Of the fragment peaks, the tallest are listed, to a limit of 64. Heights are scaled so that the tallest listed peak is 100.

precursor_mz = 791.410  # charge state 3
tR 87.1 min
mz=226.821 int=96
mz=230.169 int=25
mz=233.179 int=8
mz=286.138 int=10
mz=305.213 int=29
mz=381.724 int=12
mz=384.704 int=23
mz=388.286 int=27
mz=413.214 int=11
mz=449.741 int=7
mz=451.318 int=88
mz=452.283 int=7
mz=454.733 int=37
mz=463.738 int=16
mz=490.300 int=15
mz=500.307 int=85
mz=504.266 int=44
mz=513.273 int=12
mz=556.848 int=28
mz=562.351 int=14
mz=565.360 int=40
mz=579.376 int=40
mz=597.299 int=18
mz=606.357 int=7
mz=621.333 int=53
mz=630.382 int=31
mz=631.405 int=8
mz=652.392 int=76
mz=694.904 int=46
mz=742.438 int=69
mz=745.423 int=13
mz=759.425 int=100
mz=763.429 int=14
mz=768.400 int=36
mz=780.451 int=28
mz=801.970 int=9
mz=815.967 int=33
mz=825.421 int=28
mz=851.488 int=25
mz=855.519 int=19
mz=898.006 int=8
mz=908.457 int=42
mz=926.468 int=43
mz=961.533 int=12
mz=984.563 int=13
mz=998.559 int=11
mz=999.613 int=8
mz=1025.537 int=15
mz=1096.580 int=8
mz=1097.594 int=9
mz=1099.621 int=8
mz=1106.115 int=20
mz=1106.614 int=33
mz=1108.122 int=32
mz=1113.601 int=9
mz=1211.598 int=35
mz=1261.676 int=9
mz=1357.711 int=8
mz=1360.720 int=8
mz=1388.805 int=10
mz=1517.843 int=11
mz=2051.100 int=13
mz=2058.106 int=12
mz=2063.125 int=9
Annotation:
451.318 → y(1)
565.360 → y(2)
652.392 → y(3)
780.451 → y(4)
851.488 → y(5)
998.559 → y(6)
621.333 → b(3)
768.400 → b(4)
825.421 → b(5)
926.468 → b(6)
1025.537 → b(7)
1096.580 → b(8)
1211.598 → b(9)
763.429 → y(4)-NH3
381.724 → y(4)-H2O++
908.457 → b(6)-H2O
286.138 → internal VAD
305.213 → intact tag
Leading candidate: (tmtpro)-ANMFGTVADYFAQSNK(tmtpro)
Probability correct: 0.99
Modifications: a TMTpro tag on the N-terminus and a TMTpro tag on K16
Chemical formula: C94[13C]14H164N22[15N]4O31S
Matched intensity: 36%
Bonds covered: 13 of 15
Precursor neutral mass: 2371.208 Da
Order not shown by the fragments: A1-M3
Likely also present: (tmtpro)-FK(tmtpro)DIFEEIYQK(tmtpro), 3+, precursor 791.46. Ions: y(2) 579.376, y(3) 742.438, y(4) 855.519, y(5) 984.563, b(3) 999.613, y(6) 1113.601, b(6) 1388.805, b(7) 1517.843

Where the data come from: The sample was digested using trypsin. The measurements were made on Orbitrap Fusion Lumos.